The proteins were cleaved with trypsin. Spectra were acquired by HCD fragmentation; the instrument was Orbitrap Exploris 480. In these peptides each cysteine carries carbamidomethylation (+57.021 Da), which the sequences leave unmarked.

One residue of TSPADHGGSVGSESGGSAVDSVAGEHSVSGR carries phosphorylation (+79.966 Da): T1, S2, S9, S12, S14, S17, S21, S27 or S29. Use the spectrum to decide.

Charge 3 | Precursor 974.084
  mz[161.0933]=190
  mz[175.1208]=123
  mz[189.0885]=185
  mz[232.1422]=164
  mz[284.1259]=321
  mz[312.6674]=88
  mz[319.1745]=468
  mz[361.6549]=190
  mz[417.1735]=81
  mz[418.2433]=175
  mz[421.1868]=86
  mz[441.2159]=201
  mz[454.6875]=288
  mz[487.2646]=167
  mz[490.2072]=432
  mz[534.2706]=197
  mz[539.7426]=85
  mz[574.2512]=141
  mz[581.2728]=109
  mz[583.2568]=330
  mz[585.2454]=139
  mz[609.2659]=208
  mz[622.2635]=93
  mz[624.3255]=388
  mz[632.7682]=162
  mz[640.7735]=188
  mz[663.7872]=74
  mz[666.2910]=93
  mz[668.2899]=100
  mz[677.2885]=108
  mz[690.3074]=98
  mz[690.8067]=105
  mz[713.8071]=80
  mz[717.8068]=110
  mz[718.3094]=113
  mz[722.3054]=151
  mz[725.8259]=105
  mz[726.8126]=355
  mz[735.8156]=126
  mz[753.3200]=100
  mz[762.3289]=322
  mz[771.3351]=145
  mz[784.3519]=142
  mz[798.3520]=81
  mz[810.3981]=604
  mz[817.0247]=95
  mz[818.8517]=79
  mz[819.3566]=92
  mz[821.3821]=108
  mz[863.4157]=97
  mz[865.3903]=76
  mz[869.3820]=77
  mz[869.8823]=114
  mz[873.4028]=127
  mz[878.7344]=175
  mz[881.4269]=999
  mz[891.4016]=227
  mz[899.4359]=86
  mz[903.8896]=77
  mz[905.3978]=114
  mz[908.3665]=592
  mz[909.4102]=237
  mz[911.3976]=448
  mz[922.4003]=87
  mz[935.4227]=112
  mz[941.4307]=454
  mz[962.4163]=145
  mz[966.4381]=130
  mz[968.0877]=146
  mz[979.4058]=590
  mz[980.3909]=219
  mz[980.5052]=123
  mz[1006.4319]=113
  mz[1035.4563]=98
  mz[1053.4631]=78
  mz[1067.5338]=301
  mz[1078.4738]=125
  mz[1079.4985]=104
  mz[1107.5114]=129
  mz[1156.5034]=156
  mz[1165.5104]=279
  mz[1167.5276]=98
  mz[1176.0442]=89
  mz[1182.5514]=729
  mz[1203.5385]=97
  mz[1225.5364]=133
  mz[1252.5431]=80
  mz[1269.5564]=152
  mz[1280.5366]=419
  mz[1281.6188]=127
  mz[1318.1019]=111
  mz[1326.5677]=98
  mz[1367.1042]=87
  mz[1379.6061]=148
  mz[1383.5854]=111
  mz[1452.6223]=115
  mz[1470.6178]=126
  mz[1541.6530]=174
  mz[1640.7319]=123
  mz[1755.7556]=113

Placement on S27 fits y(3) at 319.1745 and y(4) at 418.2433; placement on S29 does not. The observation of y(9) 2+ at 490.2072, y(8) at 908.3665 and y(9) at 979.4058 is consistent with S27 and inconsistent with S21. The fragment evidence, y(9) 2+ at 490.2072, y(8) at 908.3665 and y(9) at 979.4058, agrees with S27 but not with S17. With the modification at S27, the peptide reads TSPADHGGSVGSESGGSAVDSVAGEHS[+79.9663]VSGR.

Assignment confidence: very high, 98%
Labelled peaks: a(2) = 161.0933 | y(1) = 175.1208 | b(2) = 189.0885 | y(2) = 232.1422 | internal-PAD = 284.1259 | y(6)-H3PO4 2+ = 312.6674 | y(3) = 319.1745 | y(6) 2+ = 361.6549 | y(7)-H2O 2+ = 417.1735 | y(4) = 418.2433 | internal-PADH = 421.1868 | y(9)-H3PO4 2+ = 441.2159 | y(8) 2+ = 454.6875 | y(5)-H3PO4 = 487.2646 | y(9) 2+ = 490.2072 | y(11)-H3PO4 2+ = 534.2706 | y(10) 2+ = 539.7426 | y(11)-H2O 2+ = 574.2512 | a(6) = 581.2728 | y(11) 2+ = 583.2568 | y(5) = 585.2454 | b(6) = 609.2659 | y(6)-H3PO4 = 624.3255 | y(12) 2+ = 640.7735 | b(15) 2+ = 663.7872 | b(7) = 666.2910 | y(13) 2+ = 690.3074 | y(13) 2+ M+1 = 690.8067 | y(6) = 722.3054 | y(14) 2+ = 725.8259 | b(17)-H2O 2+ = 726.8126 | b(17) 2+ = 735.8156 | b(18)-H2O 2+ = 762.3289 | b(18) 2+ = 771.3351 | y(8)-H3PO4 = 810.3981 | b(20)-H2O 2+ = 869.3820 | y(18) 2+ = 869.8823 | y(9)-H3PO4 = 881.4269 | b(10)-H2O = 891.4016 | y(8) = 908.3665 | b(10) = 909.4102 | y(29) 3+ = 911.3976 | parent-H3PO4 3+ = 941.4307 | b(22)-H2O 2+ = 962.4163 | b(11) = 966.4381 | parent-H2O 3+ = 968.0877 | y(9) = 979.4058 | y(10)-H3PO4 = 980.5052 | y(21) 2+ = 1006.4319 | b(24) 2+ = 1035.4563 | b(12) = 1053.4631 | y(11)-H3PO4 = 1067.5338 | y(10) = 1078.4738 | y(25)-H3PO4 2+ = 1107.5114 | y(25) 2+ = 1156.5034 | y(11) = 1165.5104 | y(26)-H3PO4 2+ = 1176.0442 | y(12)-H3PO4 = 1182.5514 | b(28)-H3PO4 2+ = 1252.5431 | b(14) = 1269.5564 | y(12) = 1280.5366 | y(13)-H3PO4 = 1281.6188 | b(15) = 1326.5677 | y(13) = 1379.6061 | b(16) = 1383.5854 | b(17)-H2O = 1452.6223 | b(17) = 1470.6178 | b(18) = 1541.6530 | b(19) = 1640.7319 | b(20) = 1755.7556